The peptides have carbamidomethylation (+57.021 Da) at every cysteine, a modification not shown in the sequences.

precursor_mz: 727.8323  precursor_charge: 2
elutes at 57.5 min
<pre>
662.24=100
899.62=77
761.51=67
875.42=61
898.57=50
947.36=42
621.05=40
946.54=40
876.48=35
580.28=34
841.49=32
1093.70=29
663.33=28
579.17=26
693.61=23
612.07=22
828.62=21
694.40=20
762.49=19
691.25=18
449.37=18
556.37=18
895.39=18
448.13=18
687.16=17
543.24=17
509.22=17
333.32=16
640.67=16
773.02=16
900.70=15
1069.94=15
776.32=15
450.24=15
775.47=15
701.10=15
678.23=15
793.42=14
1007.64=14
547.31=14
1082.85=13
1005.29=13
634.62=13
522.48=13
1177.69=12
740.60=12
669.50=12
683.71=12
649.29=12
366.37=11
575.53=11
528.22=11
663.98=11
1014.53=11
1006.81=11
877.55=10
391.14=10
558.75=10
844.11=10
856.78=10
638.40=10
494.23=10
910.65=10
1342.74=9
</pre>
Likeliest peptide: N[+0.9840]VM[+15.9949]FANVDVDSAR, probability 0.98
PTMs: deamidation on N1 and oxidation on M3
Calculated mass: 1453.6507 Da
Share of listed intensity explained: 42%
Backbone bonds with an ion: 9 of 12
Protein: Thioredoxin domain-containing protein 8 (TXNDC8, A0A8D0J108)
Protein's organism: Sus scrofa
Precursor neutral mass: 1453.650 Da
Order not fixed by the main ion series: N1-V2, S11-R13
Fragment matches: 333.32 is y3 +SAR, 448.13 is y4 +D, 547.31 is y5 +V, 662.24 is y6 +D, 761.51 is y7 +V, 875.42 is y8 +N, 946.54 is y9 +A, 1093.70 is y10 +F, 621.05 is y11++ +M[+15.9949], 509.22 is b4, 580.28 is b5 +A, 793.42 is b7 +NV, 1007.64 is b9 +DV, 775.47 is b7-H2O, 776.32 is b7-NH3, 663.33 is y6 iso1, 762.49 is y7 iso1, 876.48 is y8 iso1

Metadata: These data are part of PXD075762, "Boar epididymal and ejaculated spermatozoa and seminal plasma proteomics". Taxonomy: Sus scrofa domesticus. The sample: strain: Pietrain; material: epididymal spermatozoa; health: mature fertile; fraction: gel band 18; extract: SDS extraction, SDS-PAGE in-gel tryptic digest. enzyme=trypsin. Instrument: LTQ Orbitrap Velos (fragmentation by CID). Low-resolution MS/MS; allow 0.5 m/z on fragment masses.